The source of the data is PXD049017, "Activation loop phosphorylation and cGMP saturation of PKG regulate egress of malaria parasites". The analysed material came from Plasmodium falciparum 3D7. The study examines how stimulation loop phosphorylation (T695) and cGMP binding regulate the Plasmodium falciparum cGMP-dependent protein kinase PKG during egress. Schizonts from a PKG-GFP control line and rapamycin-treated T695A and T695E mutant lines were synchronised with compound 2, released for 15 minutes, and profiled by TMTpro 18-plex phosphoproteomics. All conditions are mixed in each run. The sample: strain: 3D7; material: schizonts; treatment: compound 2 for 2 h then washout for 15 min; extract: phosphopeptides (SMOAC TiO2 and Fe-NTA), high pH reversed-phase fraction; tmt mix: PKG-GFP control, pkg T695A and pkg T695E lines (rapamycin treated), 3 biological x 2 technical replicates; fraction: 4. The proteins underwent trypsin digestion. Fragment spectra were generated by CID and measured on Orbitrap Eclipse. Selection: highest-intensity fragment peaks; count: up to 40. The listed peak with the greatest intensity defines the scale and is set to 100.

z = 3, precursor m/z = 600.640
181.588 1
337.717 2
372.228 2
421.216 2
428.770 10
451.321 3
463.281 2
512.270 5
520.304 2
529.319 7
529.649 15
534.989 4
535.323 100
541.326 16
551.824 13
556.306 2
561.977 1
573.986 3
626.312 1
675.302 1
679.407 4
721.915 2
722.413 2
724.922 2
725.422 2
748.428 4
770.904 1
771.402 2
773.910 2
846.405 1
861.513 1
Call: [TMTpro]-NVRS[Phospho]LS[Phospho]NNK[TMTpro] (0.99)
Modifications: a TMTpro tag on the N-terminus, phosphorylation on S4, phosphorylation on S6 and a TMTpro tag on K9
Elemental formula: C57[13C]14H126N18[15N]4O27P2
Calculated mass: 1798.8989 Da
Share of listed intensity explained: 17%
Cleavages seen: 5 of 8
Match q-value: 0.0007
Protein's organism: Plasmodium falciparum
Neutral mass: 1798.898 Da
Matched peaks:
b3^2	337.717
b4-98^2	372.228
b4^2	421.216
b5-98^2	428.770
y1	451.321
b6-98^2	512.270
b8-98^2	626.312
b8^2	675.302
y3	679.407
y4-98	748.428
y4	846.405
y5-98	861.513